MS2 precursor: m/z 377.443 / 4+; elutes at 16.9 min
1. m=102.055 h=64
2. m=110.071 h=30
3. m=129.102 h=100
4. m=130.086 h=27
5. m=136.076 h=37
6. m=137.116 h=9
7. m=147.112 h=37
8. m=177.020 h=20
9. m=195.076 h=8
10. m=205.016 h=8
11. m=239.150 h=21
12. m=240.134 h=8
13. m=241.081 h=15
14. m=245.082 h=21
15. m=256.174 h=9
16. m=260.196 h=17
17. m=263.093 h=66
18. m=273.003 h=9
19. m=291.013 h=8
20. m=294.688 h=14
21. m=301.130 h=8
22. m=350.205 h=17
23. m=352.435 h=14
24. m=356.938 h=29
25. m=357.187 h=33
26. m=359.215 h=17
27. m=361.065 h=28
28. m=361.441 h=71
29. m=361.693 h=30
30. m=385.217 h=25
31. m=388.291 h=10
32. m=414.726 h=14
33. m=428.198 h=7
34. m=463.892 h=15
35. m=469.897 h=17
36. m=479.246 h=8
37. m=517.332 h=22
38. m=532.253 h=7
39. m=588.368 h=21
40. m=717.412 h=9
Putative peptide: VREM[Oxidation]EEEAEKLK, confident, 99%
Modified residues: oxidation on M4 | Molecular formula: C62H107N17O24S | Share of listed intensity explained: 58% | Precursor neutral mass: 1505.743 Da | Stretches of unproven order: none
Fragment annotation: [(102.055, "imm. E"), (129.102, "y1-H2O+"), (130.086, "y1-NH3+"), (147.112, "y1+"), (239.150, "b2-NH3+"), (256.174, "b2+"), (260.196, "y2+"), (294.688, "y5++"), (350.205, "y6-H2O++"), (361.441, "parent-CH4SO++++"), (361.693, "parent-CH4SO++++ isotope"), (385.217, "b3+"), (388.291, "y3+"), (414.726, "y7-H2O++"), (469.897, "y11+++"), (479.246, "y8-H2O++"), (517.332, "y4+"), (532.253, "b4+"), (588.368, "y5+"), (717.412, "y6+")]

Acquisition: Species of origin: Homo sapiens. The enzyme used for digestion was trypsin. The data were collected using HCD fragmentation.